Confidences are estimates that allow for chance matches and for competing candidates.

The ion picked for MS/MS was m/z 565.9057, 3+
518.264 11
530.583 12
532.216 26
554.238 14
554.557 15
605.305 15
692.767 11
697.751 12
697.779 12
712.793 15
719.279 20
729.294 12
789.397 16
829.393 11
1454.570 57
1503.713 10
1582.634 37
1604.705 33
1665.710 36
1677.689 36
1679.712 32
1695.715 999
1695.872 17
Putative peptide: LQAQVEC(cam)SHSSQQR with a calcium ion in place of two protons (+37.947 Da); the site is not settled (toss-up, 40%); or other (toss-up, 60%)
Neutral mass: 1694.695 Da
Fragment annotation: 518.264 [y4] | 605.305 [y5] | 719.279 [y12-NH3++] | 829.393 [y7] | 1454.570 [y12] | 1582.634 [y13] | 1695.715 [prec]

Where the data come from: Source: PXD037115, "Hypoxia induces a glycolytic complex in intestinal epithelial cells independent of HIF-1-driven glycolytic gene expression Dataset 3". Material from Homo sapiens was analysed. The sample: strain: Caco-2; material: cells. Digestion protease: trypsin. Spectra were acquired on Q Exactive. The peak lists were processed by MaxQuant, which moves fragments of known charge to their 1+ m/z.